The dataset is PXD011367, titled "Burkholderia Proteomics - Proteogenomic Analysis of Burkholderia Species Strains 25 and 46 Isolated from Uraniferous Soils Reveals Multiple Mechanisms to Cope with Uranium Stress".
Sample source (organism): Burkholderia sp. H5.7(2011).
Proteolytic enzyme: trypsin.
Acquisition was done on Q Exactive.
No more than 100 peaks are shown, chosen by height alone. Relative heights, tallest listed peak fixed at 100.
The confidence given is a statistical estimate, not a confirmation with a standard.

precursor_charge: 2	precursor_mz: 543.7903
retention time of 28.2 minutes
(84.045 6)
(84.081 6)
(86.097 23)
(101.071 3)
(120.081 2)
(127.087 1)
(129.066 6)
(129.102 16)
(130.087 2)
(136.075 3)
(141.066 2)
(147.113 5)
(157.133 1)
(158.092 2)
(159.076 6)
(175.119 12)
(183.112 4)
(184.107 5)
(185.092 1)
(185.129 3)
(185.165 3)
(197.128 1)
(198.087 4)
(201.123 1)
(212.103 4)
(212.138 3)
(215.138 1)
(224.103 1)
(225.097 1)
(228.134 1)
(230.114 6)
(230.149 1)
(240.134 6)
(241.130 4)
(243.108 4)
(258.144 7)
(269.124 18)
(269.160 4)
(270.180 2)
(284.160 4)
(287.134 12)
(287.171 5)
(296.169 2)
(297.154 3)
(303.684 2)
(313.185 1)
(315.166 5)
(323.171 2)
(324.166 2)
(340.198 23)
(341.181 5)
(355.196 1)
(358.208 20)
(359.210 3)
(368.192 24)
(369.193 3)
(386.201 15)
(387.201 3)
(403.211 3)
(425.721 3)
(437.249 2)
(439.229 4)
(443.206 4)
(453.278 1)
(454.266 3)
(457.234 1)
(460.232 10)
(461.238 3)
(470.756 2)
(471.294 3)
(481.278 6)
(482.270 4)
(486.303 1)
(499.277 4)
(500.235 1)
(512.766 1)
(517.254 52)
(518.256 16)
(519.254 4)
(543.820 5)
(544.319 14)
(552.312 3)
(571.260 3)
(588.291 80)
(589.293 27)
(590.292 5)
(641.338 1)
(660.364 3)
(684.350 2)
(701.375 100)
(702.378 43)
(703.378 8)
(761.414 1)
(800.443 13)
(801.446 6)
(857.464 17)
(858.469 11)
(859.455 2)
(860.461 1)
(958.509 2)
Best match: AGTGVIAGGPMR, probability 0.99
Mods: none | Chemical formula: C45H79N15O14S | Bond coverage: 9 of 11 | Neutral mass: 1085.566 Da | Residues whose order the peaks leave open: A1-G2, P10-M11
Peak labels: 86.097 = immonium L/I; 101.071 = a2; 129.066 = b2; 141.066 = int GT-H2O; 157.133 = int IA-CO; 158.092 = y1-NH3; 159.076 = int GT; 175.119 = y1; 185.129 = int IA; 212.103 = b3-H2O; 230.114 = b3; 240.134 = int TGV-H2O; 258.144 = int TGV; 269.124 = b4-H2O; 270.180 = int GVI; 287.134 = b4; 315.166 = int GTGV; 358.208 = a5; 359.210 = a5 M+1; 368.192 = b5-H2O; 369.193 = b5-H2O M+1; 386.201 = b5; 387.201 = b5 M+1; 403.211 = y3; 443.206 = y4-NH3; 460.232 = y4; 461.238 = y4 M+1; 470.756 = y10-H2O++; 481.278 = b6-H2O; 517.254 = y5; 518.256 = y5 M+1; 552.312 = b7-H2O; 571.260 = y6-NH3; 588.291 = y6; 589.293 = y6 M+1; 590.292 = y6 M+2; 684.350 = y7-NH3; 701.375 = y7; 702.378 = y7 M+1; 703.378 = y7 M+2; 800.443 = y8; 801.446 = y8 M+1; 857.464 = y9; 858.469 = y9 M+1; 958.509 = y10